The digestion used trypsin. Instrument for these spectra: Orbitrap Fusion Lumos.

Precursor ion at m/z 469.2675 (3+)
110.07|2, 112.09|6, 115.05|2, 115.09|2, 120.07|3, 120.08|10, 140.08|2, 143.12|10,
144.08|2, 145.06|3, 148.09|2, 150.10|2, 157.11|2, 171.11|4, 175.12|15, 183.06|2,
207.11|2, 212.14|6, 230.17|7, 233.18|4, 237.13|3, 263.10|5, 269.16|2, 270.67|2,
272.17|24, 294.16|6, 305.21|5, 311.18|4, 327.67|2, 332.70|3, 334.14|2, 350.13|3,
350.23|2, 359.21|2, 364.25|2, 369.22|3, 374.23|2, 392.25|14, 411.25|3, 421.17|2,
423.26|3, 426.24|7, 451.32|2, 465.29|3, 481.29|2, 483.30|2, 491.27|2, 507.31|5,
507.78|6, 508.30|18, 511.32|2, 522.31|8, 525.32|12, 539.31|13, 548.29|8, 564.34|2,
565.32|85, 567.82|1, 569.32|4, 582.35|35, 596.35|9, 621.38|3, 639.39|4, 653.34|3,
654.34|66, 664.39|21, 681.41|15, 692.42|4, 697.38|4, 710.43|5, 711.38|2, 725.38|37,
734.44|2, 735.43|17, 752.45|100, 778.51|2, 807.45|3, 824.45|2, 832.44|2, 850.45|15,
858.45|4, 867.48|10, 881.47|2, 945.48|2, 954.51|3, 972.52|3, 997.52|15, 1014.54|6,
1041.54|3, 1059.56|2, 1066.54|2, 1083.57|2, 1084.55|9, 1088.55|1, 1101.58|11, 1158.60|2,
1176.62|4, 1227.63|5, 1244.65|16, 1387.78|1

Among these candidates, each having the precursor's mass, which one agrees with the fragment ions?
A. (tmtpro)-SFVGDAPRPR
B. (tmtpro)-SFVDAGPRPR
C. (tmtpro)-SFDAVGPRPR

Answer: C
A count of matched b and y ions gives 12 for A, 12 for B and 16 for C.

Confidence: confident
Fragment annotation: 112.09 [imm(R-NH3)], 120.08 [imm(F)], 143.12 [internal AV-CO], 157.11 [y1-H2O], 171.11 [internal AV], 175.12 [y1], 263.10 [internal FD], 272.17 [y2], 305.21 [whole tag], 311.18 [internal GPR], 332.70 [y6-NH3 2+], 334.14 [internal FDA], 364.25 [a1], 392.25 [b1], 411.25 [y3-NH3], 507.31 [y4-H2O], 507.78 [y9 2+], 508.30 [y4-NH3], 511.32 [a2], 525.32 [y4], 539.31 [b2], 565.32 [y5-NH3], 567.82 [b8 2+], 582.35 [y5], 654.34 [b3], 664.39 [y6-NH3], 681.41 [y6], 697.38 [a4], 725.38 [b4], 735.43 [y7-NH3], 752.45 [y7], 824.45 [b5], 850.45 [y8-NH3], 867.48 [y8], 881.47 [b6], 997.52 [y9-NH3], 1014.54 [y9]